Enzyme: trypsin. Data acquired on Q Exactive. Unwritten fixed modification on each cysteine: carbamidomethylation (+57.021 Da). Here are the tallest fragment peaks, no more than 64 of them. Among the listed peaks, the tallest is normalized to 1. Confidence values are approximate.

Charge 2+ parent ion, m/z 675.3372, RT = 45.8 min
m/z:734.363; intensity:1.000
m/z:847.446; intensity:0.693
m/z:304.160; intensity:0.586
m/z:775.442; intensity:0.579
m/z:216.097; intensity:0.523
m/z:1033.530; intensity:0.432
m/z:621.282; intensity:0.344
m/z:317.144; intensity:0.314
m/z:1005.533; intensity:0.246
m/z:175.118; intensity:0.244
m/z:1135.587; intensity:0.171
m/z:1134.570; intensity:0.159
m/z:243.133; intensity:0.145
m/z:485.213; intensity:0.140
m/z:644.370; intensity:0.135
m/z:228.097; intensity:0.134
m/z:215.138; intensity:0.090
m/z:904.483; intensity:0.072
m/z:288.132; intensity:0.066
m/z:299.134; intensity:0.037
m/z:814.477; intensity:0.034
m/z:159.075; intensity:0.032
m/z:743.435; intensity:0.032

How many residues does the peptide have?
A total of 11 residues.

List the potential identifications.
TNTWILTTDER (0.99)

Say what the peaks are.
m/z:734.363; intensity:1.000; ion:y6
m/z:847.446; intensity:0.693; ion:y7
m/z:304.160; intensity:0.586; ion:y2
m/z:775.442; intensity:0.579; ion:n/a
m/z:216.097; intensity:0.523; ion:b2
m/z:1033.530; intensity:0.432; ion:y8
m/z:621.282; intensity:0.344; ion:y5
m/z:317.144; intensity:0.314; ion:b3
m/z:1005.533; intensity:0.246; ion:n/a
m/z:175.118; intensity:0.244; ion:y1
m/z:1135.587; intensity:0.171; ion:n/a
m/z:1134.570; intensity:0.159; ion:y9
m/z:243.133; intensity:0.145; ion:n/a
m/z:485.213; intensity:0.140; ion:b4-H2O
m/z:644.370; intensity:0.135; ion:n/a
m/z:228.097; intensity:0.134; ion:n/a
m/z:215.138; intensity:0.090; ion:internal LT
m/z:904.483; intensity:0.072; ion:n/a
m/z:288.132; intensity:0.066; ion:internal TW
m/z:299.134; intensity:0.037; ion:b3-H2O
m/z:814.477; intensity:0.034; ion:n/a
m/z:159.075; intensity:0.032; ion:n/a
m/z:743.435; intensity:0.032; ion:n/a